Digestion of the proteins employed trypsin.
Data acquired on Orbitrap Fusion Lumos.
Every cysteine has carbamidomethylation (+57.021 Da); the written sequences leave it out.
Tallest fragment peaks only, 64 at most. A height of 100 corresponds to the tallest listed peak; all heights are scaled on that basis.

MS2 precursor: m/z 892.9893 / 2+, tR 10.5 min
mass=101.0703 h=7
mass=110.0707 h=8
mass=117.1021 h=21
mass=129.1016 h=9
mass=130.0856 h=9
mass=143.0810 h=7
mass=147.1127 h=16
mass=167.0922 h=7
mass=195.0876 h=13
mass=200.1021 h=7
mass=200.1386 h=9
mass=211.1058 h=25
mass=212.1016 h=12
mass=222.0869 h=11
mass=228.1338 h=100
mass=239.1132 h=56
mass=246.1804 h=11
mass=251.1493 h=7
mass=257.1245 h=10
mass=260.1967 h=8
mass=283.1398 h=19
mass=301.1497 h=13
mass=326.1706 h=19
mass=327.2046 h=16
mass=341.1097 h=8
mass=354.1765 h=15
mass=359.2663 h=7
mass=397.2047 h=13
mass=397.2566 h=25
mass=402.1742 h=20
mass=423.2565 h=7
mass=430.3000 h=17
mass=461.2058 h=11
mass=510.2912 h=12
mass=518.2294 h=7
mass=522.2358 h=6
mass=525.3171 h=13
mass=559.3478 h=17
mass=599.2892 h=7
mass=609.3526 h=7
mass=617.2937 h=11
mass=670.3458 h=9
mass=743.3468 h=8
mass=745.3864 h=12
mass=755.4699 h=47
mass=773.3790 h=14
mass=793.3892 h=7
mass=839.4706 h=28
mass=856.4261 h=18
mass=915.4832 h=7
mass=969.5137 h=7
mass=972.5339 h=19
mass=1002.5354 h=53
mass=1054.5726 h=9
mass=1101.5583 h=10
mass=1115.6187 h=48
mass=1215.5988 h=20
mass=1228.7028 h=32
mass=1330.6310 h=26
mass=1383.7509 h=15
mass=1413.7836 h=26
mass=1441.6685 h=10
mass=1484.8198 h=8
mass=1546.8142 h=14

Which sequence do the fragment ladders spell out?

In neutral form, the 2+ precursor at m/z 892.9893 has a mass of 1783.964 Da.

y-ion series, C-terminus onward, starting at 19.018 (water plus a proton):
y1 147.1127: +128.0949 = K
y2 260.1967: +113.0840 = L/I
y3 397.2566: +137.0599 = H
y4 525.3171: +128.0605 = Q
y? 839.4706: +314.1535 = a gap, perhaps Q + W
y? 1002.5354: +163.0648 = Y
y? 1115.6187: +113.0833 = L/I
y? 1228.7028: +113.0841 = L/I
y? 1413.7836: +185.0808 = a gap, perhaps A + N, or G + Q
y? 1484.8198: +71.0362 = A
From the last y ion up to MH+: 300.15 = a gap of unknown composition

Reading from the N-terminal end, the b series starts at a proton (1.007):
b2 143.0810: +142.0737 = tentatively A + A
b3 200.1021: +57.0211 = G
b4 301.1497: +101.0476 = T
b? 670.3458: +369.1961 = a gap of unknown composition

Sequence with mass gaps: <gap 142.0737>GTA<gap 185.0808>LLY<gap 314.1535>QHLK. Leu and Ile weigh the same, so both are written L.

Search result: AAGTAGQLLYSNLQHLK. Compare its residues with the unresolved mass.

Gap 142.0737 -> AA (142.074)
Gap 185.0808 -> GQ (185.080)
Gap 314.1535 -> SNL (314.159)
The whole peptide comes to 1783.958 Da, against 1783.964 measured.

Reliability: almost certain
Fragment assignments: 147.1127 (y1+) | 260.1967 (y2+) | 397.2566 (y3+) | 525.3171 (y4+) | 839.4706 (y7+) | 1002.5354 (y8+) | 1115.6187 (y9+) | 1228.7028 (y10+) | 1413.7836 (y12+) | 1484.8198 (y13+) | 143.0810 (b2+) | 200.1021 (b3+) | 301.1497 (b4+) | 670.3458 (b8+) | 129.1016 (y1-H2O+) | 130.0856 (y1-NH3+) | 283.1398 (b4-H2O+) | 354.1765 (b5-H2O+) | 257.1245 (int AGQ) | 101.0703 (imm Q) | 110.0707 (imm H)